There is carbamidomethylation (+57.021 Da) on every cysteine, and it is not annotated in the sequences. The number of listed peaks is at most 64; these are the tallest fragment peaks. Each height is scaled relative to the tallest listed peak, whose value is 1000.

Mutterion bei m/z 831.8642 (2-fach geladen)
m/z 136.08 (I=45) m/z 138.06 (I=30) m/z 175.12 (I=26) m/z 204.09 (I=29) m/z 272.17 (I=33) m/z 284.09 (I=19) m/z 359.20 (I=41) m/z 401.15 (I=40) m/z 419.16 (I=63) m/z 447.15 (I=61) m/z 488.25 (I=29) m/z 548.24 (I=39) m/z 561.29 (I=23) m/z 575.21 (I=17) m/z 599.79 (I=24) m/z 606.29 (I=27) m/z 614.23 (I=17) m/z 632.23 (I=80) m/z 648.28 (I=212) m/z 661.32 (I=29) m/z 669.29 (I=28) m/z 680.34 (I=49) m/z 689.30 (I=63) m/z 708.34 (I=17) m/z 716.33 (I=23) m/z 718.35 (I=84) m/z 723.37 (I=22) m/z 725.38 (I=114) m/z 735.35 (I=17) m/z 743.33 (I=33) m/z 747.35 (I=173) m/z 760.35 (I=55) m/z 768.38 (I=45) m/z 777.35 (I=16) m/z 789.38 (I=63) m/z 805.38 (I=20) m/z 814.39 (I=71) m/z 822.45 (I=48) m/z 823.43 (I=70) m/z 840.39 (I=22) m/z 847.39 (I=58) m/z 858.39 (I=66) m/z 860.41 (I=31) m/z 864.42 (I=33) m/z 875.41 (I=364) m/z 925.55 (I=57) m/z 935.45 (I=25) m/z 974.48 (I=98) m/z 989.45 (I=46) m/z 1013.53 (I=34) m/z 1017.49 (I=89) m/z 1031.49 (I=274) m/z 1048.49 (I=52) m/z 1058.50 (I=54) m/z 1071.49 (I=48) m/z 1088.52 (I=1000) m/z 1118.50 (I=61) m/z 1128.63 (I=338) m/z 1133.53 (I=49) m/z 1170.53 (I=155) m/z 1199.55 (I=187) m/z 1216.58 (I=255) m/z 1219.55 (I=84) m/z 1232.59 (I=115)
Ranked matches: {"EENATEEAEEADGLR": 0.90}
Formula: C65H103N19O32
Monoisotopic mass: 1661.7017 Da
Error: +7.3 ppm
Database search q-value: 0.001
Measured neutral mass: 1661.714 Da
Order taken from the database: E1-A4, E9-L14
What each peak is: 175.12 (y1); 789.38 (y7); 860.41 (y8); 989.45 (y9); 1118.50 (y10); 1219.55 (y11)

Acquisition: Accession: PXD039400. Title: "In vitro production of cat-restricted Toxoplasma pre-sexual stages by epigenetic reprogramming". The study covers Homo sapiens and Toxoplasma gondii RH. Recorded for this sample: strain: RH AP2XII-1 mAID / AP2XI-2 mAID; material: infected human foreskin fibroblast cells; genotype: AP2XII-1 and AP2XI-2 conditional double knockdown (auxin-inducible degron); treatment: indole-3-acetic acid (AP2 depletion); time: 48 h; medium: DMEM with 10% fetal bovine serum. The proteins were cleaved with trypsin. Acquired on Q Exactive HF.